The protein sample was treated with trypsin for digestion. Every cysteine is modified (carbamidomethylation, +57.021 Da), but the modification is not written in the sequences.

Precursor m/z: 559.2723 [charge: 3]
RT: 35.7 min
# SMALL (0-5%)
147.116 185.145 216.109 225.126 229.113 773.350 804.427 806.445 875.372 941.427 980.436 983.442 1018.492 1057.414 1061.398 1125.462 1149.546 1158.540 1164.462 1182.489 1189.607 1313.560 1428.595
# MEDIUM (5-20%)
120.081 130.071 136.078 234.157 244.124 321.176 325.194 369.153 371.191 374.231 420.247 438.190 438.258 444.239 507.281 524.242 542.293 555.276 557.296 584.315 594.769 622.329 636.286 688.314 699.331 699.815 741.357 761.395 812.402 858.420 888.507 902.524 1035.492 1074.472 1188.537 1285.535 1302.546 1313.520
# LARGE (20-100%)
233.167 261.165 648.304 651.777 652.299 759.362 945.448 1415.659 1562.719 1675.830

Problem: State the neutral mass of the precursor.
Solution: 1674.795 Da, where the mass equals 3 times (m/z − 1.00728).

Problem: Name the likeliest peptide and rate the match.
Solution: IFINNEWHDSVSSK
Assignment confidence: near certain, 99%

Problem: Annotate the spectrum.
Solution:
120.08,immonium F
147.12,y1
233.17,a2
261.17,b2
321.18,y3
371.19,y7-18^2
420.25,y4
507.28,y5
584.32,b5-18
594.77,y10^2
651.78,y11^2
699.33,y12-18^2
699.82,y12-17^2
741.36,y7-18
759.36,y7
773.35,y13-17^2
945.45,y8
1074.47,y9
1188.54,y10
1285.54,y11-17
1302.55,y11
1415.66,y12
1562.72,y13
1675.83,precursor

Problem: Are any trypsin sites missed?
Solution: It has none.

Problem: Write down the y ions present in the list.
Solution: y1, y3, y4, y5, y7, y8, y9, y10, y11, y12 and y13.

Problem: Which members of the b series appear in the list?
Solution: b2.

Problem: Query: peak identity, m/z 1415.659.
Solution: You are looking at y12 at m/z 1415.659, which corresponds to the last 12 residues (INNEWHDSVSSK), charge 1+.